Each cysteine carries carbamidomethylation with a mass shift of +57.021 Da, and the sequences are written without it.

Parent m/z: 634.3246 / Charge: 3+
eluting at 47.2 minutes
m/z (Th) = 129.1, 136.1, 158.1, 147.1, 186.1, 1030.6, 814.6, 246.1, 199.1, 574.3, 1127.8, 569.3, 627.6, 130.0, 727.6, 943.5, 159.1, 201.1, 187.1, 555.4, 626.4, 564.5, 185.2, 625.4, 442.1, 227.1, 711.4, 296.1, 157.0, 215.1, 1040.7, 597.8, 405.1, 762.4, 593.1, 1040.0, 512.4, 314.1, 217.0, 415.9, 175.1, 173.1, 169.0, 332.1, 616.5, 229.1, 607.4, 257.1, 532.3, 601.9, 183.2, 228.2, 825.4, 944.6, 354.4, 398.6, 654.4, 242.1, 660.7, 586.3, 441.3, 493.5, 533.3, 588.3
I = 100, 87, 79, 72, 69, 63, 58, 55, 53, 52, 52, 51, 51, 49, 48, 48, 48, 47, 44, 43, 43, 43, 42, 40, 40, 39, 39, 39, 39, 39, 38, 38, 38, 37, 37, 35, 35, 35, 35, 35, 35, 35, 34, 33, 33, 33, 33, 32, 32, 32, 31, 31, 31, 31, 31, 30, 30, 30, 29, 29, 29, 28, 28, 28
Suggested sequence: NAADSVSEPSESTGPIIVK
Chance of being right: 0.99
PTMs: none
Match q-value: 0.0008
Protein: Titin (TTN, Q8WZ42)
Neutral mass: 1899.952 Da
Labelled peaks: y1-H2O or b3++ (129.1), a2 (158.1), y1 (147.1), b2 (186.1), y10 (1030.6), y8 (814.6), y2 (246.1), y11 (1127.8), y5 (569.3), y7 (727.6), y9 (943.5), y6 (626.4), y11++ (564.5), a3 (229.1), b3 (257.1), y9 isotope (944.6), b5-H2O (441.3)

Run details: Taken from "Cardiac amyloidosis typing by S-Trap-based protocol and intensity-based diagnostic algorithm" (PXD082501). Species sampled: Homo sapiens. The proteins had been digested by trypsin. Peptides were fragmented with HCD and the spectra were recorded on Orbitrap Fusion. The fragment scans are low resolution (about ±0.5 m/z).